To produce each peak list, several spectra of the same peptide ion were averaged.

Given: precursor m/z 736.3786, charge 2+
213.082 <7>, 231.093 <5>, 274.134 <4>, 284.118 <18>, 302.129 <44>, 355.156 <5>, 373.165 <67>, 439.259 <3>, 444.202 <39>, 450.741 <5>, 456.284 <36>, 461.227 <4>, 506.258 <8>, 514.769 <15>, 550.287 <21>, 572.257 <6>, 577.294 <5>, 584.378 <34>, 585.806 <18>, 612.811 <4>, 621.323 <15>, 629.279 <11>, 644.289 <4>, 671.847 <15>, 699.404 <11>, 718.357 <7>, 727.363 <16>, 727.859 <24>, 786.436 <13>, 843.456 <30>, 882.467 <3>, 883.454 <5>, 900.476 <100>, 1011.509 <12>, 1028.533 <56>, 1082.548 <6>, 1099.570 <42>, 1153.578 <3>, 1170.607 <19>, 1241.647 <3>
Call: (ac)-STAAAQGGSDKPALR
Assignment confidence: firm, 99%
Modified residues: acetylation on the N-terminus; Molecular formula: C60H102N20O23; Bond coverage: 11 of 14; Residues the ladder does not order: P12-R15
Peak annotations: 456.284 is y4; 584.378 is y5 +K; 699.404 is y6 +D; 786.436 is y7 +S; 843.456 is y8 +G; 900.476 is y9 +G; 450.741 is y9^2; 1028.533 is y10 +Q; 514.769 is y10^2; 1099.570 is y11 +A; 550.287 is y11^2; 1170.607 is y12 +A; 585.806 is y12^2; 1241.647 is y13 +A; 621.323 is y13^2; 671.847 is y14^2 +T; 231.093 is b2 +(ac)-ST; 302.129 is b3 +A; 373.165 is b4 +A; 444.202 is b5 +A; 572.257 is b6 +Q; 629.279 is b7 +G; 439.259 is y4-17; 882.467 is y9-18; 883.454 is y9-17; 1011.509 is y10-17; 506.258 is y10-17^2; 1082.548 is y11-17; 1153.578 is y12-17; 577.294 is y12-17^2; 612.811 is y13-17^2; 213.082 is b2-18; 284.118 is b3-18; 355.156 is b4-18; 274.134 is a3; 727.363 is p-18^2; 727.859 is p-17^2

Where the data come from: The sample was prepared from Zea mays. Peptide fragmentation: CID.